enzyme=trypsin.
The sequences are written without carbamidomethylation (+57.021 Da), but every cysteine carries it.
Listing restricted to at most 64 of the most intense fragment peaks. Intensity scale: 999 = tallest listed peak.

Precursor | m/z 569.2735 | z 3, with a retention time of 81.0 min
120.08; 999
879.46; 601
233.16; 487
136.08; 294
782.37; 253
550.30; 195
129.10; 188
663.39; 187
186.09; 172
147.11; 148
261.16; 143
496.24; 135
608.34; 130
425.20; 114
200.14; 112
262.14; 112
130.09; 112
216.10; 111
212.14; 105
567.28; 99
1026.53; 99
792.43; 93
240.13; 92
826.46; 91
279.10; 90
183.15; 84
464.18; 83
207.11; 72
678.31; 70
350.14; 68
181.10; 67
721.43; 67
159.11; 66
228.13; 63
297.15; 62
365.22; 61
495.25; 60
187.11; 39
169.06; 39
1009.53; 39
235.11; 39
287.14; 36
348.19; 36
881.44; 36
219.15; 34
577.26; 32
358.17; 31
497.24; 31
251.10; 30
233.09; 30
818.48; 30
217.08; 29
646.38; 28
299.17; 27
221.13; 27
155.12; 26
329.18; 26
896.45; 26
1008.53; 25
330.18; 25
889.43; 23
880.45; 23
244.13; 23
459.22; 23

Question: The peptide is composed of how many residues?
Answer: It has 15 residues.

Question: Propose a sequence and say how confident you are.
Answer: YDANITFVSQAAYDK (prob. 0.99)

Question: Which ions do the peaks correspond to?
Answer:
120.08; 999 imm(F)
879.46; 601 none
233.16; 487 none
136.08; 294 imm(Y)
782.37; 253 y7+
550.30; 195 none
129.10; 188 y1-H2O+
663.39; 187 none
186.09; 172 none
147.11; 148 y1+
261.16; 143 none
496.24; 135 y4+
608.34; 130 none
425.20; 114 y3+
200.14; 112 none
262.14; 112 y2+
130.09; 112 y1-NH3+
216.10; 111 none
212.14; 105 none
567.28; 99 y5+
1026.53; 99 none
792.43; 93 none
240.13; 92 none
826.46; 91 none
279.10; 90 b2+
183.15; 84 none
464.18; 83 b4+
207.11; 72 none
678.31; 70 b6+
350.14; 68 b3+
181.10; 67 none
721.43; 67 none
159.11; 66 none
228.13; 63 none
297.15; 62 none
365.22; 61 none
495.25; 60 none
187.11; 39 none
169.06; 39 none
1009.53; 39 none
235.11; 39 none
287.14; 36 int(SQA)
348.19; 36 int(TFV)
881.44; 36 y8+
219.15; 34 none
577.26; 32 b5+
358.17; 31 int(SQAA)
497.24; 31 none
251.10; 30 a2+
233.09; 30 none
818.48; 30 none
217.08; 29 none
646.38; 28 none
299.17; 27 int(ANI)
221.13; 27 none
155.12; 26 none
329.18; 26 int(NIT)
896.45; 26 none
1008.53; 25 none
330.18; 25 none
889.43; 23 none
880.45; 23 none
244.13; 23 y2-H2O+
459.22; 23 none

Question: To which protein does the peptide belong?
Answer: Urease subunit beta (ureB, P69996, Helicobacter pylori), residues 487 to 501.

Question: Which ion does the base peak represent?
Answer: mz=120.08; ion=imm(F); description=the immonium ion of phenylalanine

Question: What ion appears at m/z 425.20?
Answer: The peak at m/z 425.20 belongs to y3+, i.e. the last 3 residues (YDK), charge 1+.

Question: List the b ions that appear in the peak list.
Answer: b2, b3, b4, b5 and b6.